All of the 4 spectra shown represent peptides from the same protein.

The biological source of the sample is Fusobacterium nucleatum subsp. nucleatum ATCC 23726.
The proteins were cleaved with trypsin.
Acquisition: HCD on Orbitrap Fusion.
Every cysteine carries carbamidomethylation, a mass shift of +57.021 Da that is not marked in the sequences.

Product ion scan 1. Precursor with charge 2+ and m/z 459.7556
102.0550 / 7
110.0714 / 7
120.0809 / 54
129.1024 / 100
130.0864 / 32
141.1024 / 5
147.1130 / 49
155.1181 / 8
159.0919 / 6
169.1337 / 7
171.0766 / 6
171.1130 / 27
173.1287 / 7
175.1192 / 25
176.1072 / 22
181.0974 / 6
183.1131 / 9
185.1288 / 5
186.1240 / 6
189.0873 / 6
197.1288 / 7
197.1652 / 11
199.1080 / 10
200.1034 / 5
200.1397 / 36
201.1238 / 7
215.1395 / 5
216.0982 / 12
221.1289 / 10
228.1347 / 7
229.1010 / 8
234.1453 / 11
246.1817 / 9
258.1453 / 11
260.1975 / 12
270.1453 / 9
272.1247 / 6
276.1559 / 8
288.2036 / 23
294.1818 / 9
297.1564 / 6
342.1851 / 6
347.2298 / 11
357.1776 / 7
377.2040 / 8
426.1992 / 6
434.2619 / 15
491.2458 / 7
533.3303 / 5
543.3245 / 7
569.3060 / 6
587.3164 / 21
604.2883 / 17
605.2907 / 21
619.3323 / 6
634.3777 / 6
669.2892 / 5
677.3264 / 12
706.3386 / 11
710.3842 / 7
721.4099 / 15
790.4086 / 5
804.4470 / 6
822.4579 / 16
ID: KIWNTEK [99%]
Assignments: 102.06 = imm E | 129.10 = y(1)-H2O | 130.09 = y(1)-NH3 | 147.11 = y(1) | 159.09 = imm W | 258.15 = y(2)-H2O | 276.16 = y(2) | 377.20 = y(3) | 491.25 = y(4) | 677.33 = y(5) | 790.41 = y(6)

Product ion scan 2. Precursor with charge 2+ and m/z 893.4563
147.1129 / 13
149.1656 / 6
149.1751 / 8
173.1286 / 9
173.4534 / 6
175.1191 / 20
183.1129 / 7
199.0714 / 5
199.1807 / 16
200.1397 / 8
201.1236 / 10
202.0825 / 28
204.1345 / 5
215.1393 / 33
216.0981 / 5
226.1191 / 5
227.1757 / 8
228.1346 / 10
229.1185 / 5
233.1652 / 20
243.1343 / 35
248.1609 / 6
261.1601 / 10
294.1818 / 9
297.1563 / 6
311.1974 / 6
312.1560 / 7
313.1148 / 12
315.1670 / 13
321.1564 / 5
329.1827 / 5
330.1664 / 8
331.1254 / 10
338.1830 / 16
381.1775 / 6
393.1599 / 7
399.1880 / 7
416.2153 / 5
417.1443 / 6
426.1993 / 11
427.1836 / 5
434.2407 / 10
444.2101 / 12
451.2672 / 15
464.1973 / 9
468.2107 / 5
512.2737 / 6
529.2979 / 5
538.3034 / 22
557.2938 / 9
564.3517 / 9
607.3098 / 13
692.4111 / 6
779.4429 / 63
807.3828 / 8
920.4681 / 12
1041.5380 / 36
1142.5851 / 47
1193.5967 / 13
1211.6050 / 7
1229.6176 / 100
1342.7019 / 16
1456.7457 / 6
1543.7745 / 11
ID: LESNLSTFDSQLLYR [99%]
Assignments: 173.13 = internal LS-CO | 175.12 = y(1) | 183.11 = internal LS-H2O | 199.18 = internal LL-CO | 200.14 = internal NL-CO | 201.12 = internal LS | 202.08 = internal SN | 215.14 = a(2) | 216.10 = internal SQ | 227.18 = internal LL | 228.13 = internal NL | 243.13 = b(2) | 297.16 = internal SNL-H2O | 312.16 = b(3)-H2O | 313.11 = internal ESN-H2O | 315.17 = internal SNL | 321.16 = y(2)-NH3 | 329.18 = internal SQL | 330.17 = b(3) | 331.13 = internal ESN | 338.18 = y(2) | 416.22 = a(4) | 426.20 = b(4)-H2O | 427.18 = b(4)-NH3 | 434.24 = y(3)-NH3 | 444.21 = b(4) | 451.27 = y(3) | 529.30 = a(5) | 557.29 = b(5) | 564.35 = y(4) | 692.41 = y(5) | 779.44 = y(6) | 1041.54 = y(8) | 1142.59 = y(9) | 1211.61 = y(10)-H2O | 1229.62 = y(10) | 1342.70 = y(11) | 1456.75 = y(12) | 1543.77 = y(13)

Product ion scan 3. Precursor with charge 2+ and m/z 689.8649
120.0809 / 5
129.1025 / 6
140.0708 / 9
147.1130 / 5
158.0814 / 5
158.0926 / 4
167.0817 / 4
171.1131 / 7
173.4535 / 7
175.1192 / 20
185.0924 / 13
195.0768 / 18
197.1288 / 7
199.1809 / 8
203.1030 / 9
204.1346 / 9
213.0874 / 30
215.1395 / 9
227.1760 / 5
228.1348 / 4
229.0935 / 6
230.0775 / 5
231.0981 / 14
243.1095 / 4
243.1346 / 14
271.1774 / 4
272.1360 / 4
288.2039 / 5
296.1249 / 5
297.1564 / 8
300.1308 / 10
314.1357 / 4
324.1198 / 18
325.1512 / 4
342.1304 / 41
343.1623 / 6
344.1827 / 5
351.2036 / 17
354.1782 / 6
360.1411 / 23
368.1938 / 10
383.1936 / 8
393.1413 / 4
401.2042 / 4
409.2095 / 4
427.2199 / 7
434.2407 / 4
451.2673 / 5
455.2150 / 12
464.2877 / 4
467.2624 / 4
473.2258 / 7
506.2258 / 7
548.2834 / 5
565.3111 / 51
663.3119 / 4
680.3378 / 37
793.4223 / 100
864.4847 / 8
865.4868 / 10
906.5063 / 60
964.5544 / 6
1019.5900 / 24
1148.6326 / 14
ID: ETELILDNYLR [99%]
Assignments: 158.09 = y(1)-NH3 | 175.12 = y(1) | 199.18 = internal LI-CO | 203.10 = a(2) | 213.09 = b(2)-H2O | 215.14 = internal EL-CO | 227.18 = internal LI | 230.08 = internal DN | 231.10 = b(2) | 243.13 = internal EL | 271.18 = y(2)-NH3 | 288.20 = y(2) | 342.13 = b(3)-H2O | 343.16 = internal LDN | 344.18 = internal TEL | 360.14 = b(3) | 393.14 = internal DNY | 434.24 = y(3)-NH3 | 451.27 = y(3) | 455.22 = b(4)-H2O | 473.23 = b(4) | 506.23 = internal LDNY | 548.28 = y(4)-NH3 | 565.31 = y(4) | 663.31 = y(5)-NH3 | 680.34 = y(5) | 793.42 = y(6) | 906.51 = y(7) | 1019.59 = y(8) | 1148.63 = y(9)
Another precursor seems to contribute: IGGNAVADITIFGK (2+), giving 147.11 = y(1) | 171.11 = b(2) | 204.13 = y(2) | 228.13 = b(3) | 351.20 = y(3) | 464.29 = y(4) | 864.48 = y(8)

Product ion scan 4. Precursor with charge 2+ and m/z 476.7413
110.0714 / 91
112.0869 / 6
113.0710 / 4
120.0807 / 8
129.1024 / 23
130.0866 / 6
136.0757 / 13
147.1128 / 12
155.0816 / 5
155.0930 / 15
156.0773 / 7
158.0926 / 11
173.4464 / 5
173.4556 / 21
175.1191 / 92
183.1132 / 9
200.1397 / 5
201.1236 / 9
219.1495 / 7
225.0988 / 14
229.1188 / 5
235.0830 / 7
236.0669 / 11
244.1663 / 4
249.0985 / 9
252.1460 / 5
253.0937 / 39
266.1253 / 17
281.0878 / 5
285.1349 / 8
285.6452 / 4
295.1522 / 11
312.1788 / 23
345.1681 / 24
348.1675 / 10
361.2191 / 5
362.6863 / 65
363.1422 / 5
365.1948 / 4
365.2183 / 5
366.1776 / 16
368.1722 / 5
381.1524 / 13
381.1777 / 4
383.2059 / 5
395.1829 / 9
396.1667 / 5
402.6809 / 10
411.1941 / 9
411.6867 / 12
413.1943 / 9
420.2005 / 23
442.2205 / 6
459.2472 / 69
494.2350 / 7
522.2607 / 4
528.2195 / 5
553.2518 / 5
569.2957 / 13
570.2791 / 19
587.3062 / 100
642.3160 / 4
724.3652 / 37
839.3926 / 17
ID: IDHQFHR [99%]
Assignments: 110.07 = imm H | 112.09 = imm R-NH3 | 120.08 = imm F | 158.09 = y(1)-NH3 | 175.12 = y(1) | 201.12 = a(2) | 225.10 = internal DH-CO | 229.12 = b(2) | 253.09 = internal DH | 266.13 = internal HQ | 285.13 = internal FH | 285.65 = y(4)-NH3 2+ | 295.15 = y(2)-NH3 | 312.18 = y(2) | 348.17 = b(3)-H2O | 362.69 = y(5) 2+ | 366.18 = b(3) | 381.15 = internal DHQ | 411.19 = y(6)-H2O 2+ | 411.69 = y(6)-NH3 2+ | 413.19 = internal HQF | 420.20 = y(6) 2+ | 442.22 = y(3)-NH3 | 459.25 = y(3) | 494.24 = b(4) | 528.22 = internal DHQF | 569.30 = y(4)-H2O | 570.28 = y(4)-NH3 | 587.31 = y(4) | 724.37 = y(5) | 839.39 = y(6)

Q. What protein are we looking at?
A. FCD domain protein (HMPREF0397_1554, D5REB9).

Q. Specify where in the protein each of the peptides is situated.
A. LESNLSTFDSQLLYR (125-139), IDHQFHR (140-146), ETELILDNYLR (160-170), KIWNTEK (223-229).

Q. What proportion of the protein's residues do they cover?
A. Coverage: 40 of 235 residues, 17%.